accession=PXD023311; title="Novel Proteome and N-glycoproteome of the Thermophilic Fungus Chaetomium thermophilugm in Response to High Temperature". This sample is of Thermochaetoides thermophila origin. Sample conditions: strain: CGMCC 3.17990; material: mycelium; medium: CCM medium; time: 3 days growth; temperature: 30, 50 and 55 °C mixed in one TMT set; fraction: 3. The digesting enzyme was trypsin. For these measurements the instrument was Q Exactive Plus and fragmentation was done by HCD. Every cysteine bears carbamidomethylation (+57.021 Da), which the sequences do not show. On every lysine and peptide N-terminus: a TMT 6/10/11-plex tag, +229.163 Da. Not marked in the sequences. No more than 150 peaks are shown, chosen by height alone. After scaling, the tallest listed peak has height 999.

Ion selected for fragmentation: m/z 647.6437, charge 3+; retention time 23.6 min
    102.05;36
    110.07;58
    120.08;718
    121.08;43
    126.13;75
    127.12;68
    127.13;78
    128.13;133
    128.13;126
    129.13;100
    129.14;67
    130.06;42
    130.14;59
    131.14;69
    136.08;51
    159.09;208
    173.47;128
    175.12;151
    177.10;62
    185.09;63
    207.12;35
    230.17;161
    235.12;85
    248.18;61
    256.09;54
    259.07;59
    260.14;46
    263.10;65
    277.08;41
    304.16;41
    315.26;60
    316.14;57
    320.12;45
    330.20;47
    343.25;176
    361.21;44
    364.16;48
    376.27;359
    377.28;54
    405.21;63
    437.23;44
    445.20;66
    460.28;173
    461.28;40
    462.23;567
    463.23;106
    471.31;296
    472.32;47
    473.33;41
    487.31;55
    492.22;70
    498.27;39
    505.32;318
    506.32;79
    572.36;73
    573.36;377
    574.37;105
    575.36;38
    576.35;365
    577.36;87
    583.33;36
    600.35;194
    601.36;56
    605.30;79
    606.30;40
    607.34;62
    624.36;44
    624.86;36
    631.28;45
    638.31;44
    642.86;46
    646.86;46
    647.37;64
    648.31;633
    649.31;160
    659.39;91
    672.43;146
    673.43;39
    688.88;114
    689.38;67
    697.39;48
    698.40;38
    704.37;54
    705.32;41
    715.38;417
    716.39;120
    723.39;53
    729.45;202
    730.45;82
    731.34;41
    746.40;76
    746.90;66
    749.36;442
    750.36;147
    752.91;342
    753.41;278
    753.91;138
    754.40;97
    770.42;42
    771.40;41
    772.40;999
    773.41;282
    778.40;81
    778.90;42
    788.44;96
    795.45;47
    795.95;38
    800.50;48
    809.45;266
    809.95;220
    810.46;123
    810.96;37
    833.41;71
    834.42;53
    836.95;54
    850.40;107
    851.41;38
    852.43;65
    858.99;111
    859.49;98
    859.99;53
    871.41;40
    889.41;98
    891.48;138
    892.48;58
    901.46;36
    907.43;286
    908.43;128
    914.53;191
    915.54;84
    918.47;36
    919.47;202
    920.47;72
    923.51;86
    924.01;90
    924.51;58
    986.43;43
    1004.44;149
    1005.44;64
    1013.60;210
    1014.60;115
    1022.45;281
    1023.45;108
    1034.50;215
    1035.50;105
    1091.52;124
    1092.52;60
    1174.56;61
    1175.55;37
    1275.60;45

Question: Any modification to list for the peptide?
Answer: No reportable modification.

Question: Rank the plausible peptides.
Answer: IQEDGFDGTTWGTER - 99%

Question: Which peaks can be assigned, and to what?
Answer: 102.05 = immonium E | 120.08 = immonium F | 121.08 = immonium F isotope | 126.13 = tag reporter | 127.12 = tag reporter | 127.13 = tag reporter | 128.13 = tag reporter | 128.13 = tag reporter | 129.13 = tag reporter | 129.14 = tag reporter | 130.14 = tag reporter | 131.14 = tag reporter | 159.09 = immonium W | 175.12 = y1+ | 230.17 = cleaved tag | 263.10 = internal-FD | 304.16 = y2+ | 315.26 = a1+ | 316.14 = y5-NH3++ | 320.12 = internal-DGF | 343.25 = b1+ | 405.21 = y3+ | 445.20 = y4-NH3+ | 462.23 = y4+ | 463.23 = y4+ isotope | 471.31 = b2+ | 472.32 = b2+ isotope | 572.36 = a3+ | 583.33 = b3-NH3+ | 600.35 = b3+ | 601.36 = b3+ isotope | 631.28 = y5-NH3+ | 715.38 = b4+ | 716.39 = b4+ isotope | 731.34 = y6-H2O+ | 749.36 = y6+ | 750.36 = y6+ isotope | 772.40 = b5+ | 773.41 = b5+ isotope | 850.40 = y7+ | 851.41 = y7+ isotope | 889.41 = y8-H2O+ | 891.48 = a6+ | 892.48 = a6+ isotope | 901.46 = b6-H2O+ | 907.43 = y8+ | 908.43 = y8+ isotope | 919.47 = b6+ | 920.47 = b6+ isotope | 1004.44 = y9-H2O+ | 1005.44 = y9-H2O+ isotope | 1022.45 = y9+ | 1023.45 = y9+ isotope | 1034.50 = b7+ | 1035.50 = b7+ isotope | 1091.52 = b8+ | 1092.52 = b8+ isotope | 1174.56 = b9-H2O+ | 1175.55 = b9-H2O+ isotope | 1275.60 = b10-H2O+